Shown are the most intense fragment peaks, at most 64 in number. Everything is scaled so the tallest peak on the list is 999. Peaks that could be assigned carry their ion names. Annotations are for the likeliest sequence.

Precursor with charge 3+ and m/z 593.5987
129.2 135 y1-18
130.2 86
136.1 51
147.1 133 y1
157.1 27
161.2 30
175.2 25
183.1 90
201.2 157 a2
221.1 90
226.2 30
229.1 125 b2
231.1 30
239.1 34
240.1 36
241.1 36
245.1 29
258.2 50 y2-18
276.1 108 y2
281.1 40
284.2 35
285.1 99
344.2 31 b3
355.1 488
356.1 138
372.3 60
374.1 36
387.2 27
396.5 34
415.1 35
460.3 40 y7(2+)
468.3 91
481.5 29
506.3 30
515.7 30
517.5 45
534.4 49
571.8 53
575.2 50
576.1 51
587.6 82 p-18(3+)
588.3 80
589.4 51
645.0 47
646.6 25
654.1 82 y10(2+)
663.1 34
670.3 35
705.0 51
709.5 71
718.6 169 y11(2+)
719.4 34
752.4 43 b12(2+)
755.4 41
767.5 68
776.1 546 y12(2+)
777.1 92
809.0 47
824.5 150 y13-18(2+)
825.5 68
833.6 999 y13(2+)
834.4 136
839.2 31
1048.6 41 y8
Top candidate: LDDEEEEKKEEEEK
Posterior probability: 99%
PTMs: none | Formula: C72H115N17O35 | Monoisotopic mass: 1777.7741 Da | Bond coverage: 8 of 13 | Protein match: Histone-lysine N-methyltransferase 2B (KMT2B, Q9UMN6) | Organism: Homo sapiens | Order not shown by the fragments: K8-E12

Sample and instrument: The origin of the sample is Homo sapiens. Digestion: trypsin. Tandem mass spectra were obtained on Orbitrap Fusion Lumos. Fragments were measured at unit resolution, so match them within 0.5 m/z.